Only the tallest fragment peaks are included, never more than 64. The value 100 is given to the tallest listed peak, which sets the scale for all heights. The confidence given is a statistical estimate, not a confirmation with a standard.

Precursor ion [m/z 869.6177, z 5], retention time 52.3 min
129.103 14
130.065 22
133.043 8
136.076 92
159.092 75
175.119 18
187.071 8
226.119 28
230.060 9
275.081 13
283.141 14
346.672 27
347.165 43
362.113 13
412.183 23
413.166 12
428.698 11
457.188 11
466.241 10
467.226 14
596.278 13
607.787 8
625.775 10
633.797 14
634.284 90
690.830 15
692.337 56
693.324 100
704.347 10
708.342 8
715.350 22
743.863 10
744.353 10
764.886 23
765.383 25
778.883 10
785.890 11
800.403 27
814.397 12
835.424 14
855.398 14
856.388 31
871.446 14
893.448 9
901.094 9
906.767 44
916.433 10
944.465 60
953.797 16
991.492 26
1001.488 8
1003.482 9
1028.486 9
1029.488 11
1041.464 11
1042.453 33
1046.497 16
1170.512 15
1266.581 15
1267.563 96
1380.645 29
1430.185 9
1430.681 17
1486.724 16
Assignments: none
Candidate: unknown
Measured neutral mass: 4343.052 Da

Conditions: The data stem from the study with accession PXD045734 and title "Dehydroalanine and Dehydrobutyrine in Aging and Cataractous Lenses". organism=Homo sapiens. Sample details: material: lens fiber cells; extract: urea-insoluble fraction; lens region: inner nucleus. The digestion used trypsin. Which instrument and fragmentation? Q Exactive and HCD.